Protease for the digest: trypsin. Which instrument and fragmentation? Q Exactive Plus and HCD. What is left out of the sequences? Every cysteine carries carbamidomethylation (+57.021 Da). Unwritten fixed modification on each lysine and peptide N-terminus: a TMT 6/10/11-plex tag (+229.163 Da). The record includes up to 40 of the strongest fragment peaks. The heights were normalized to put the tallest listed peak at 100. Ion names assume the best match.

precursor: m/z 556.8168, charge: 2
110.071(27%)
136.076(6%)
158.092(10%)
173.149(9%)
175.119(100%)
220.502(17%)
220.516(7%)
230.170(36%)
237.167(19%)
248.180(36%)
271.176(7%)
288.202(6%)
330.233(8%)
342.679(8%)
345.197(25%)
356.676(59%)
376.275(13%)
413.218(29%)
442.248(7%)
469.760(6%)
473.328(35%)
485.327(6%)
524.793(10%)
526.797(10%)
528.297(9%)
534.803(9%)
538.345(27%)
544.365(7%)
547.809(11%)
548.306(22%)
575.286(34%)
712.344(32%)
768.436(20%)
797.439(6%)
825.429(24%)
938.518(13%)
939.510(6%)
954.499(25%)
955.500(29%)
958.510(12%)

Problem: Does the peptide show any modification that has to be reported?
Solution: No modifications to list.

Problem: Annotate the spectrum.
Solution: 175.119 y1 +R, 288.202 y2 +L, 538.345 y4 +HL, 768.436 y6 +TE, 345.197 b1 +D, 575.286 b3 +TE, 712.344 b4 +H, 356.676 b4^2, 825.429 b5 +L, 413.218 b5^2, 938.518 b6 +L, 469.760 b6^2, 158.092 y1-NH3, 271.176 y2-NH3, 797.439 a5, 547.809 precursor-H2O^2, 548.306 precursor-NH3^2, 110.071 immonium H, 230.170 tag ion

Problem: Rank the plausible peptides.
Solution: DTEHLLR (very strong, 98%)

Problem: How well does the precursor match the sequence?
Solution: +0.2 ppm, based on a calculated m/z of 556.8167.

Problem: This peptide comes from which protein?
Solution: EAL domain-containing protein (E8L03_16205, A0ABX6NII4), residues 238 to 244; it is shared, with other genes numbering 1.

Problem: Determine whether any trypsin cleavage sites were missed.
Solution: Missed cleavages: none.

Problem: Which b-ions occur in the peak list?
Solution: b1, b3, b4, b5 and b6.